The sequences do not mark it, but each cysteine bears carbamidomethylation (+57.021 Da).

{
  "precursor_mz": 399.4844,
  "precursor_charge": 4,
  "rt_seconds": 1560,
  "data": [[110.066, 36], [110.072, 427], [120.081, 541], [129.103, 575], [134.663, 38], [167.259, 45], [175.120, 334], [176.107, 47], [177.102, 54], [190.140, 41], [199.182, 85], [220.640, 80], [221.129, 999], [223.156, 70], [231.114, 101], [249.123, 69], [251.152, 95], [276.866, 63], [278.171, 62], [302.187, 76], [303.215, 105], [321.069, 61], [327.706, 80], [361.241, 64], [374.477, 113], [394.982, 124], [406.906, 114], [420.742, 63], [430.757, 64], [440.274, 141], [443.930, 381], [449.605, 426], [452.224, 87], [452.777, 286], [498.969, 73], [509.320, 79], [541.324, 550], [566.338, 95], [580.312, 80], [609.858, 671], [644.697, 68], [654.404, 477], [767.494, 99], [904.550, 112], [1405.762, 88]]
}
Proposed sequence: TFKSNLHLITHKR, 99%
PTMs: none
Monoisotopic mass: 1593.9103 Da
Precursor error: -1.2 ppm
Matched intensity: 75%
Backbone bonds with an ion: 11 of 12
Organism: Homo sapiens
Measured neutral mass: 1593.908 Da
Annotated peaks:
imm H	110.072
imm F	120.081
y_1	175.120
y_3 2+	220.640
a_2	221.129
internal-LH-CO	223.156
b_2-H2O	231.114
b_2	249.123
internal-LH	251.152
y_7 3+	302.187
y_2	303.215
y_5 2+	327.706
precursor-H2O 4+	394.982
y_10 3+	406.906
y_3	440.274
y_11 3+	449.605
internal-SNLH	452.224
y_7 2+	452.777
y_8 2+	509.320
y_4	541.324
y_9 2+	566.338
y_10 2+	609.858
y_5	654.404
y_6	767.494
y_7	904.550

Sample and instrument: Sample organism: Homo sapiens. The digestion used trypsin. MS/MS fragmentation: HCD.